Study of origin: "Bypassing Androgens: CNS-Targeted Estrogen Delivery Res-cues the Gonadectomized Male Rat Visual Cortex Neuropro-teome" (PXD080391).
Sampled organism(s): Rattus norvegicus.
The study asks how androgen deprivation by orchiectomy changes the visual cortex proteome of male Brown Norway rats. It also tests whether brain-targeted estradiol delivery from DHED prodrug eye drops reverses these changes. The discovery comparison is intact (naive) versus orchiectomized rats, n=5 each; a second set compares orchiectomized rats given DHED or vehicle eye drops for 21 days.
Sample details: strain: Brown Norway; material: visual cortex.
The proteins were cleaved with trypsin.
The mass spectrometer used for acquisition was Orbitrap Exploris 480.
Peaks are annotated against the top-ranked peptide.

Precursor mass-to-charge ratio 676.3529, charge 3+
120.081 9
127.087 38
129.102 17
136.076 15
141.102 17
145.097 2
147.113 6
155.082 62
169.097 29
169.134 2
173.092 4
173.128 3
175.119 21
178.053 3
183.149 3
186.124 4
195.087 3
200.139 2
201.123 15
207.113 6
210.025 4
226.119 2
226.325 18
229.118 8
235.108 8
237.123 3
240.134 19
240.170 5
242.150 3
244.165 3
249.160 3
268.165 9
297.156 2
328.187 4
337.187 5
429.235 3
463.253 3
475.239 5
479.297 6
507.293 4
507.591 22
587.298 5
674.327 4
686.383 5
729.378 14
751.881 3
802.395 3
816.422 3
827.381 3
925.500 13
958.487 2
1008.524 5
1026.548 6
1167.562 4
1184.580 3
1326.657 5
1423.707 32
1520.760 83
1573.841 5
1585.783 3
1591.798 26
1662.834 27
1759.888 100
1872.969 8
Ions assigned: y1 +R = 175.119 | y5 = 674.327 | y7 +RQ = 958.487 | y9 +PE = 1184.580 | y11 +AA = 1326.657 | y12 +P = 1423.707 | y13 +P = 1520.760 | y14 +A = 1591.798 | y15 +A = 1662.834 | y16 +P = 1759.888 | y16+++ = 587.298 | y17 +L = 1872.969 | b2 +GP = 155.082 | b3 +L = 268.165 | b6 +PAA = 507.293 | y9-NH3 = 1167.562 | y13-H2O++ = 751.881 | a2 = 127.087 | a3 = 240.170 | a6 = 479.297 | internal PA-CO = 141.102 | internal PA = 169.097 | internal QP = 226.119 | internal PAA = 240.134 | internal PAAP = 337.187
Putative IDs:
#1 GPLPAAPPAAPERQPSWER (confidence 99%)
Mods: none
Mass error: -0.8 ppm
Backbone bonds with an ion: 11 of 18
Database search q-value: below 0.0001
Source protein: Reticulon-4 (Rtn4, Q9JK11)
Protein's organism: Rattus norvegicus
Observed mass: 2026.037 Da
Stretches of unproven order: G1-P2, P11-E12, R13-Q14, P15-E18